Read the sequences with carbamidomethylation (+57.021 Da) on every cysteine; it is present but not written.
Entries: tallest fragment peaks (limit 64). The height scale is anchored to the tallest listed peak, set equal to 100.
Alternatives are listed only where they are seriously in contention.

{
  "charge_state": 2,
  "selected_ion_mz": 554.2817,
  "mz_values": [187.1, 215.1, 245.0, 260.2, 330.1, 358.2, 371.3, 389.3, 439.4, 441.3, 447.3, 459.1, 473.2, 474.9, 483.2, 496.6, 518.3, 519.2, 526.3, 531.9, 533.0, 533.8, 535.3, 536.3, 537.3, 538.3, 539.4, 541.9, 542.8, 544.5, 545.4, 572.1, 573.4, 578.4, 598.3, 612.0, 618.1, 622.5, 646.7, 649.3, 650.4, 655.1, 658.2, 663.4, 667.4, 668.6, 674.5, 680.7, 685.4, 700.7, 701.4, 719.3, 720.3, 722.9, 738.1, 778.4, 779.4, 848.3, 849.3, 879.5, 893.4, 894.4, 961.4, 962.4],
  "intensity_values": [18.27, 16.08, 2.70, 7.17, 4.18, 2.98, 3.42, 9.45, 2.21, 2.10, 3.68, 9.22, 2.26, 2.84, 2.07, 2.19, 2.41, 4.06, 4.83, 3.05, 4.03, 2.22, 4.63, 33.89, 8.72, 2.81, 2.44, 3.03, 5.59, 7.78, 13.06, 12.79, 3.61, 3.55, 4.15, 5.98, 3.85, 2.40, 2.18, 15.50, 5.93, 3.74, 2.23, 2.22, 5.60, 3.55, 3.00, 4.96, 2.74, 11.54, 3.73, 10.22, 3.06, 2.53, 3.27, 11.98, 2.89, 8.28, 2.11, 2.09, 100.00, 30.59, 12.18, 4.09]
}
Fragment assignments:
a2	187.1
b2	215.1
y2	260.2
b3	330.1
y3	389.3
b4	459.1
y4-H2O	518.3
y4-NH3	519.2
y4	536.3
y4+i	537.3
parent-H2O^2	545.4
b5	572.1
y5	649.3
y5+i	650.4
b6	719.3
b6+i	720.3
y6	778.4
y6+i	779.4
b7	848.3
b7+i	849.3
y7	893.4
y7+i	894.4
b8	961.4
b8+i	962.4
Plausible peptides:
  DVDELFEIK (confidence 0.99)
PTMs: none
Calculated mass: 1106.5496 Da
Precursor mass error: -0.6 ppm
Share of listed intensity explained: 71%
Backbone bonds with an ion: 7 of 8
From protein: Coatomer subunit epsilon (A0A8W8HRP2)
Protein positions: 6-14

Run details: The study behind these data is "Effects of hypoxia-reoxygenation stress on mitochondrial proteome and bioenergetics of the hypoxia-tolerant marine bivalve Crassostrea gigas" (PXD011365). In terms of species, the sample is from Magallana gigas. Experimental condition: material: gill mitochondria; extract: phosphoprotein-enriched mitochondrial proteins. Protease used: trypsin. Fragment tolerance: 0.5 m/z.